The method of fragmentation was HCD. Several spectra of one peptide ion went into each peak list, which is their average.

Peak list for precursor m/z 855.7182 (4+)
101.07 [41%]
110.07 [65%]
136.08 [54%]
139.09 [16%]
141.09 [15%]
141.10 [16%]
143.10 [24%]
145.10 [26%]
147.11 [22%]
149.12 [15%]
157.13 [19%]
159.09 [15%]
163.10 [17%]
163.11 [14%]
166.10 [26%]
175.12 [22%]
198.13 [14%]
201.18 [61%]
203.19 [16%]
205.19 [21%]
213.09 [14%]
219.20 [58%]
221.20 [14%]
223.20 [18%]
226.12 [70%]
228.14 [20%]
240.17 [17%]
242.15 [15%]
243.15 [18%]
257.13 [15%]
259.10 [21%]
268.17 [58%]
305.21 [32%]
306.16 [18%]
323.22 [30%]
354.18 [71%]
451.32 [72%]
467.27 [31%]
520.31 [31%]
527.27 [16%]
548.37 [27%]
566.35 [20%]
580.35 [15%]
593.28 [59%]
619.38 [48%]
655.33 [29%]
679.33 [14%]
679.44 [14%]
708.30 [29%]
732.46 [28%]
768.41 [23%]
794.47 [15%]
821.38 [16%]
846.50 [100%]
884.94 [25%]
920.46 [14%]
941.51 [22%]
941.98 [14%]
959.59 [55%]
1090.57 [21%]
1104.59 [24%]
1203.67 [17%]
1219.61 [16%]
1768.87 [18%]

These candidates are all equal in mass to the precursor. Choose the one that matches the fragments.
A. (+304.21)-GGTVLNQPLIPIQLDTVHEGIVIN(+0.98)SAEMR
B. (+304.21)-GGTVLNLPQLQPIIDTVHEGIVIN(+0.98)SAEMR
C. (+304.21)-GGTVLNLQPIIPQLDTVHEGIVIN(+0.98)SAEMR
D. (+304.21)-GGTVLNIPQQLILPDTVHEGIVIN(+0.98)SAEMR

Answer: D

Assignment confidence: very high
Marked peaks: b6 (846.50) | PQQ internal (354.18) | immonium H (110.07) | y5 (593.28) | b7 (959.59) | b4 (619.38) | immonium Q (101.07) | intact tag (305.21) | IPQQ internal (467.27) | b3 (520.31) | y6 (708.30) | b5 (732.46) | y16(2+) (884.94) | y1 (175.12) | y10 (1090.57) | y16 (1768.87) | y2 (306.16) | y7 (821.38) | y11 (1219.61) | PQQLI internal (580.35) | y8 (920.46)